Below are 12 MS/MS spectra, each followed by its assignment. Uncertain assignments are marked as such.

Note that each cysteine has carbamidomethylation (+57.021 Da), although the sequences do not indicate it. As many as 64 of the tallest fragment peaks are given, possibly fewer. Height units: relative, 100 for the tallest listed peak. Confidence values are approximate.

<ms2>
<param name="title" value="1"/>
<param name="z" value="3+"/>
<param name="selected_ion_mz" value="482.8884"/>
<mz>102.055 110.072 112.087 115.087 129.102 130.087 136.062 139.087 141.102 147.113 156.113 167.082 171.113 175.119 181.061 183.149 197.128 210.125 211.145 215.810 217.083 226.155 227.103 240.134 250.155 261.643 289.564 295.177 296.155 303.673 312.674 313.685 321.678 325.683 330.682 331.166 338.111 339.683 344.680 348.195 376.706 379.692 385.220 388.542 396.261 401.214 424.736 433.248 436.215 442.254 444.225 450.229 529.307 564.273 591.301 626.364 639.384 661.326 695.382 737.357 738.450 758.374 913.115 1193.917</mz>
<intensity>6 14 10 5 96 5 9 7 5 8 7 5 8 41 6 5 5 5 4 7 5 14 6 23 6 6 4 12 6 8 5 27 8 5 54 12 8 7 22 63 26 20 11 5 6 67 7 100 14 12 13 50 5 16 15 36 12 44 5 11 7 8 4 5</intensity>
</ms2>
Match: unassigned

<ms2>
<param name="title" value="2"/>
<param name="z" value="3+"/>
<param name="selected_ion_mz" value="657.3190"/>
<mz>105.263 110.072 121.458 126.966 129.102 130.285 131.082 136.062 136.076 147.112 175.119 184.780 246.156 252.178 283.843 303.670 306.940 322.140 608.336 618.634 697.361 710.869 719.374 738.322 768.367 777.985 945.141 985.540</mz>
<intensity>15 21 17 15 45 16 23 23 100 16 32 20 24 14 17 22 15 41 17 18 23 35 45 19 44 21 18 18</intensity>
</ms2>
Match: no reliable match

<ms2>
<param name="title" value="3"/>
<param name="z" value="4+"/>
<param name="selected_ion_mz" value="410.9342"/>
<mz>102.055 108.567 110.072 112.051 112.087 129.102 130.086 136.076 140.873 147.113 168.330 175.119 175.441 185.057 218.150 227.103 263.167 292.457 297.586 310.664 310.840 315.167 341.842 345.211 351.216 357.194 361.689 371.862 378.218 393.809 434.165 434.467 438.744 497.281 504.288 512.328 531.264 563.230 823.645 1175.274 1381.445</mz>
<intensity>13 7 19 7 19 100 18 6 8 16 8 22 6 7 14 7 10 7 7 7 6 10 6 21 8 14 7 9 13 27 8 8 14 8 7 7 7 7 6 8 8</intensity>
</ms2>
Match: no reliable match

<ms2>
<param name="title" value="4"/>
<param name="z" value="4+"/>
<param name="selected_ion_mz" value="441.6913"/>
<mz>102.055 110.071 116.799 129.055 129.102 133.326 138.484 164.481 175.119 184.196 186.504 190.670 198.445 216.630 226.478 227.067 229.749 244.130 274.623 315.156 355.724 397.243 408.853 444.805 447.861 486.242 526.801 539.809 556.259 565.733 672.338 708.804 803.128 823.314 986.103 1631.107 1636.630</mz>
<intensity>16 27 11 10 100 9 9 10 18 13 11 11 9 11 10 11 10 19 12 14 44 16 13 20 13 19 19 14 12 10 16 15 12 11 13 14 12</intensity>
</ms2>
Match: no confident match

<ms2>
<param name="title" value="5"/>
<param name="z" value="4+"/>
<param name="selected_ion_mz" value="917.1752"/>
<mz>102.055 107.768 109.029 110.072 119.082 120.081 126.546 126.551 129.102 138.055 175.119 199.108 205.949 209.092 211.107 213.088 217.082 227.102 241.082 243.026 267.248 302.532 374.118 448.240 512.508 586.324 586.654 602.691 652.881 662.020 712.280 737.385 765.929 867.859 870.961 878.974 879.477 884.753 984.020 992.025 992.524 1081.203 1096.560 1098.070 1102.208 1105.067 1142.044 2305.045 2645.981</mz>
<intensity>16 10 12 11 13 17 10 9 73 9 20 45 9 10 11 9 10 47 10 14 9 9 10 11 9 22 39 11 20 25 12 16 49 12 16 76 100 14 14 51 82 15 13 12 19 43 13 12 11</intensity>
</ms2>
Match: not identified

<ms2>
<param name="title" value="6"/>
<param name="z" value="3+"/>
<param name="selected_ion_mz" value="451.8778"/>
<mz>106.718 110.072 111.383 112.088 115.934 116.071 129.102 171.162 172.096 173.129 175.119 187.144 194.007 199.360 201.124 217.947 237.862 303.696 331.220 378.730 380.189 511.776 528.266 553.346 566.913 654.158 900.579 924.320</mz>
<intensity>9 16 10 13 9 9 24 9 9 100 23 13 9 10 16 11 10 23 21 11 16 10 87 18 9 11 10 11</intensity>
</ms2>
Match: no reliable match

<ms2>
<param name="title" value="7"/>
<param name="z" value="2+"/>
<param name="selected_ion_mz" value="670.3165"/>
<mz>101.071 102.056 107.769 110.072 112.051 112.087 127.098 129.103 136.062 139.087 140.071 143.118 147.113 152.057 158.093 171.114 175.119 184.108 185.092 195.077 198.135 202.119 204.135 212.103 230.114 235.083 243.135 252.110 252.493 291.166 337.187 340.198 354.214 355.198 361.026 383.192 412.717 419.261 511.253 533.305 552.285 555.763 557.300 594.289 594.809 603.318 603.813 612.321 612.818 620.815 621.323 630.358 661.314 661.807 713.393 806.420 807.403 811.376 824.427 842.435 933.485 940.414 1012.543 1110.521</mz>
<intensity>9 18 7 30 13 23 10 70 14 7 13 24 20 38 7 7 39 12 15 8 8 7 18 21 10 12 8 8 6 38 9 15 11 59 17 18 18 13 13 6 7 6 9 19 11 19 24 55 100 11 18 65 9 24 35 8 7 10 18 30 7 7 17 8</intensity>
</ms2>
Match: QTGIET[Phospho]PNKSGK 99%
Annotated peaks:
101.071 → a1
102.056 → imm E
129.103 → y1-H2O
147.113 → y1
202.119 → a2
204.135 → y2
212.103 → b2-H2O
230.114 → b2
291.166 → y3
340.198 → int PNK
383.192 → b4-NH3
419.261 → y4
511.253 → b5-H2O
533.305 → y5
555.763 → y10²⁺
557.300 → y11-H3PO4²⁺
621.323 → prec-H3PO4²⁺
630.358 → y6
661.314 → prec-H2O²⁺
661.807 → prec-NH3²⁺
713.393 → y7-H3PO4
811.376 → y7
842.435 → y8-H3PO4
940.414 → y8
1012.543 → y10-H3PO4
1110.521 → y10

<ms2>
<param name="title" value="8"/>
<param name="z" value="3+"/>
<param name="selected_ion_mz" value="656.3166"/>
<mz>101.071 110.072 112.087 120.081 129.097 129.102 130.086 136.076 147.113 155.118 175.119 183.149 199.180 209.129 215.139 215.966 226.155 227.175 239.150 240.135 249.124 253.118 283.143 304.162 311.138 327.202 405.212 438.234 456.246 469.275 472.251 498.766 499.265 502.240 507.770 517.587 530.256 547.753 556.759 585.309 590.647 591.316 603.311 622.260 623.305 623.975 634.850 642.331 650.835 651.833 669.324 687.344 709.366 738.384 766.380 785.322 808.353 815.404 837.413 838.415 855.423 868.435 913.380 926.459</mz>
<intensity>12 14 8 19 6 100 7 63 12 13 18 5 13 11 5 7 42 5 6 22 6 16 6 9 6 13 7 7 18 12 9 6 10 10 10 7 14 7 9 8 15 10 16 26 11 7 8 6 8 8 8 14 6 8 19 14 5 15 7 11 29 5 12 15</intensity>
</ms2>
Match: unknown

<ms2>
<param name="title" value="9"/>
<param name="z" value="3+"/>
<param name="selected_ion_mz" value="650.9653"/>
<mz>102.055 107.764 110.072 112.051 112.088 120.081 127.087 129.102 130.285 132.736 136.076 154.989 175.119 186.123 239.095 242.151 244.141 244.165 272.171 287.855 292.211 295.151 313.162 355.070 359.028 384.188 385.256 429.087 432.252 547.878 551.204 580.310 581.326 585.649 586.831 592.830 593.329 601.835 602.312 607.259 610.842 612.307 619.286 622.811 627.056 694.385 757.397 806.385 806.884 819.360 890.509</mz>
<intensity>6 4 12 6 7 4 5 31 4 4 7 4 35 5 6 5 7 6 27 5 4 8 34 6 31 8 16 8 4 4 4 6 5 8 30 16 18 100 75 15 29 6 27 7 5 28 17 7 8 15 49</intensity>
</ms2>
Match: not identified

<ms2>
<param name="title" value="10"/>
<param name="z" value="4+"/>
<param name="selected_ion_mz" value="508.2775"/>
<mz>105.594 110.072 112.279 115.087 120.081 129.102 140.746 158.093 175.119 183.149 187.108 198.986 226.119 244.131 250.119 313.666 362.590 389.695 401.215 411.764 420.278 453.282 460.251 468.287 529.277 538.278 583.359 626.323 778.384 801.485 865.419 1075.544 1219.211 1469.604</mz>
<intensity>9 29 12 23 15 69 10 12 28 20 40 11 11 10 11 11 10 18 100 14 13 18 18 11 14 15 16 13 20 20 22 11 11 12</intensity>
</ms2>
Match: no confident match

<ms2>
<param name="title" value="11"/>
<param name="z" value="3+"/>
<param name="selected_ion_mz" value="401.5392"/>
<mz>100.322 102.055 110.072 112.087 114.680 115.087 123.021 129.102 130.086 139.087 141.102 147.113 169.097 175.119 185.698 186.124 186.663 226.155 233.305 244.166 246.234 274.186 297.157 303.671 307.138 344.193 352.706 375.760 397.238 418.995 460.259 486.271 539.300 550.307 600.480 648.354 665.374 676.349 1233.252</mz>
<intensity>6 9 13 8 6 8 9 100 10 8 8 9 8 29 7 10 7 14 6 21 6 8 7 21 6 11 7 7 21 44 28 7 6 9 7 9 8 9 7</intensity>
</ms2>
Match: unidentified

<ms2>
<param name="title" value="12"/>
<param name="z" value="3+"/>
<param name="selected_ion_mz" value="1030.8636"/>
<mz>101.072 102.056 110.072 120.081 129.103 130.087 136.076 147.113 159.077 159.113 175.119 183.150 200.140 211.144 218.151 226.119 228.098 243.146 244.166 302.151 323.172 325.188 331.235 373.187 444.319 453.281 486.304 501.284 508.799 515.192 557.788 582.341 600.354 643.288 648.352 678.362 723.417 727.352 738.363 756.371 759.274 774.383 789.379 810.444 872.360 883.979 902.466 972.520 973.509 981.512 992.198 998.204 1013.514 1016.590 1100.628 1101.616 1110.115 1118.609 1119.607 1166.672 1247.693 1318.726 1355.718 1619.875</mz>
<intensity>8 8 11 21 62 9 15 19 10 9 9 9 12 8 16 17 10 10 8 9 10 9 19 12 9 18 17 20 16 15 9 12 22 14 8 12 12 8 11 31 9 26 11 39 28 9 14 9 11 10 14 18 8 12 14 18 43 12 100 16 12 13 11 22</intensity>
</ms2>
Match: unidentified

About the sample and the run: Sample from Homo sapiens. Instrument for these spectra: Q Exactive HF.